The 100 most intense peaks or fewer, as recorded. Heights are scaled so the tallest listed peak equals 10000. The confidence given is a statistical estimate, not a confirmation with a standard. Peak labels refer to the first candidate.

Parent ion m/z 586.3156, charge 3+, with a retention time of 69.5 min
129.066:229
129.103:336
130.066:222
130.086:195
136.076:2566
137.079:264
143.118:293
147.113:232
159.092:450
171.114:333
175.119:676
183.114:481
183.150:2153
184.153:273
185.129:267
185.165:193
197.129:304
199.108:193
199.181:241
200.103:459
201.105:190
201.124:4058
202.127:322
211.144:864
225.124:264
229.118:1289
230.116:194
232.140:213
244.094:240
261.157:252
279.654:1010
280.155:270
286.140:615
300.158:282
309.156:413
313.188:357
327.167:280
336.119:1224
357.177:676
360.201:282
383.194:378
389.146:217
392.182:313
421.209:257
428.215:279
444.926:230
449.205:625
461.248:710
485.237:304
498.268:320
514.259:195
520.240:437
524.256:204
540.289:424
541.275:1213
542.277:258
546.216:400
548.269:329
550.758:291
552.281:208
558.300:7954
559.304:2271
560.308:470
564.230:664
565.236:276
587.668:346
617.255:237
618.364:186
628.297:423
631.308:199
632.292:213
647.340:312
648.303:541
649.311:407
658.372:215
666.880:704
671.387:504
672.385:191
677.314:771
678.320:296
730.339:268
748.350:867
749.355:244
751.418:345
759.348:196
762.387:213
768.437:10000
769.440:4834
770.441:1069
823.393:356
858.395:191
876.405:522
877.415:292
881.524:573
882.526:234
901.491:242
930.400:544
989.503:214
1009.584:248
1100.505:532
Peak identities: 175.119 y1 +R; 232.140 y2 +G; 360.201 y3 +Q; 461.248 y4 +T; 558.300 y5 +P; 279.654 y5²⁺; 671.387 y6 +I; 768.437 y7 +P; 881.524 y8 +I; 1009.584 y9 +Q; 229.118 b2 +DL; 392.182 b3 +Y; 449.205 b4 +G; 564.230 b5 +D; 677.314 b6 +L; 748.350 b7 +A; 876.405 b8 +Q; 989.503 b9 +I; 540.289 y5-H2O; 541.275 y5-NH3; 751.418 y7-NH3; 546.216 b5-H2O; 730.339 b7-H2O; 858.395 b8-H2O; 201.124 a2; 421.209 a4; 171.114 internal-PT-CO; 183.150 internal-IP-CO; 185.129 internal-LA; 199.108 internal-PT; 200.103 internal-AQ; 211.144 internal-IP; 230.116 internal-TQ; 286.140 internal-GDL; 300.158 internal-DLA; 309.156 internal-PTQ-H2O; 313.188 internal-LAQ; 327.167 internal-PTQ; 336.119 internal-YGD; 357.177 internal-GDLA; 428.215 internal-DLAQ; 136.076 Y immonium; 137.079 Y immonium M+1; 184.153 internal-IP-CO M+1; 202.127 a2 M+1; 280.155 y5²⁺ M+1; 542.277 y5-NH3 M+1; 559.304 y5 M+1; 560.308 y5 M+2; 565.236 b5 M+1; 672.385 y6 M+1; 678.320 b6 M+1; 749.355 b7 M+1; 769.440 y7 M+1; 770.441 y7 M+2; 877.415 b8 M+1; 882.526 y8 M+1
Putative peptide: DLYGDLAQIPIPTQGR
Match probability: 99%
Other possibilities: none in contention
Formula: C78H125N21O25 | Calculated monoisotopic mass: 1755.9155 Da | Error: +5.4 ppm | Bond coverage: 14 of 15 | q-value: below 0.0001 | Order not shown by the fragments: D1-L2

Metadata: The digest was prepared with trypsin. Fragmentation by HCD.